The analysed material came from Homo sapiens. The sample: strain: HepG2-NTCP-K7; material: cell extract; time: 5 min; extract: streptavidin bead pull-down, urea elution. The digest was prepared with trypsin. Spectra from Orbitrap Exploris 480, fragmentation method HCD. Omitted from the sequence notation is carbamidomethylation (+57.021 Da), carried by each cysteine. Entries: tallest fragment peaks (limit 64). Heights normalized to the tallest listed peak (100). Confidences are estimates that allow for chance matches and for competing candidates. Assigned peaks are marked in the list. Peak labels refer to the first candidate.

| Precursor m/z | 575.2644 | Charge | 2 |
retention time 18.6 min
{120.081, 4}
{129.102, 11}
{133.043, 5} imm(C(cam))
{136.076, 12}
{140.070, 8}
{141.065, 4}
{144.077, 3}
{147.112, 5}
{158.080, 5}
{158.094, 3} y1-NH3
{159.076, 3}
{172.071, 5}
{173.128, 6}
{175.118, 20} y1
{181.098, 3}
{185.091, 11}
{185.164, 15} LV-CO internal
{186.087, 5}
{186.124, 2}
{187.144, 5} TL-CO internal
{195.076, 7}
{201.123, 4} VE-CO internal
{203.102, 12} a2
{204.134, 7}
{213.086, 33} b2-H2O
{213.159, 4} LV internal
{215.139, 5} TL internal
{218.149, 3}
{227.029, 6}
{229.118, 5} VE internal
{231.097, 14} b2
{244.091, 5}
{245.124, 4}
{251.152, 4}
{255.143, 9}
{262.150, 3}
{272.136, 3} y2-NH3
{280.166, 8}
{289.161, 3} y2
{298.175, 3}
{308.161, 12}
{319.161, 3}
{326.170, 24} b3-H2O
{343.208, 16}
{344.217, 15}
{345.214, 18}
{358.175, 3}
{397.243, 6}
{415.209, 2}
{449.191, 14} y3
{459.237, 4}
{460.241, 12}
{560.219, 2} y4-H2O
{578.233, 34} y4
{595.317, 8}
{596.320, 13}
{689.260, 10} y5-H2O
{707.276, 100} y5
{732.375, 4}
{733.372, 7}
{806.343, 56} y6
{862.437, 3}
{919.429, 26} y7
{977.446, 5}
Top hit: ETLVEECNR
Confidence in the match: 0.99
PTMs: only the fixed ones
Elemental formula: C45H76N14O19S
Intensity explained: 59%
Bonds covered: 7 of 8
Source protein: Hepatocyte nuclear factor 1-alpha (HNF1A, P20823)
Protein's organism: Homo sapiens
Measured neutral mass: 1148.514 Da